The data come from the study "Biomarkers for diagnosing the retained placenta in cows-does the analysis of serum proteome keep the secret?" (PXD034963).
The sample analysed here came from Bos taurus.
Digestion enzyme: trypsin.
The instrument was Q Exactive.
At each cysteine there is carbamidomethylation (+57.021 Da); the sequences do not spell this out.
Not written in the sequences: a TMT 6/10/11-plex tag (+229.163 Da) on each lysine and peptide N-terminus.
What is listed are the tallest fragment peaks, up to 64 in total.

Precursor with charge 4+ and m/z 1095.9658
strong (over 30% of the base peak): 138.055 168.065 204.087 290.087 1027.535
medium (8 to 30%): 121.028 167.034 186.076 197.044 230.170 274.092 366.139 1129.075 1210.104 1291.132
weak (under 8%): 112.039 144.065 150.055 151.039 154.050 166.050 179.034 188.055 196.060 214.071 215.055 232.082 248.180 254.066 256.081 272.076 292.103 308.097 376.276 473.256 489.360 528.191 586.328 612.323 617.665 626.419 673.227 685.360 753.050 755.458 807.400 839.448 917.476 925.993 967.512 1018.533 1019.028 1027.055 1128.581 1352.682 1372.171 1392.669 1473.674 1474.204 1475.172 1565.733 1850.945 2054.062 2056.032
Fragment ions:
  376.276 y1 +K
  489.360 y2 +L
  626.419 y3 +H
  755.458 y4 +E
  473.256 b2 +NE
  138.055 oxonium HexNAc fragment
  144.065 oxonium HexNAc fragment
  168.065 oxonium HexNAc-2H2O
  186.076 oxonium HexNAc-H2O
  204.087 oxonium HexNAc
  274.092 oxonium NeuAc-H2O
  290.087 oxonium NeuGc-H2O
  292.103 oxonium NeuAc
  308.097 oxonium NeuGc
  366.139 oxonium HexHexNAc
  528.191 oxonium Hex2HexNAc
  617.665 Y0+++
  685.360 Y1+++
  753.050 Y2+++
  925.993 Y0++
  1027.535 Y1++
  1129.075 Y2++
  1210.104 Y3++
  1291.132 Y4++
  2054.062 Y1
  230.170 whole tag
Best hit: NENFN[Glycan:HexNAc4Hex5NeuAc1NeuGc2]FTEHLK via the M+2 peak (very likely)
Modifications: an N-glycan of composition HexNAc4Hex5NeuAc1NeuGc2 on N5
Molecular formula: C173[13C]8H282N26[15N]2O95
Calculated monoisotopic mass: 4377.8305 Da
Bonds covered: 5 of 10
Source protein: Haptoglobin (HP, Q2TBU0)
Location: 282-292
Protein's organism: Bos taurus
Neutral mass: 4379.834 Da (M+2 peak)
Residues the ladder does not order: N1-E2, N3-T7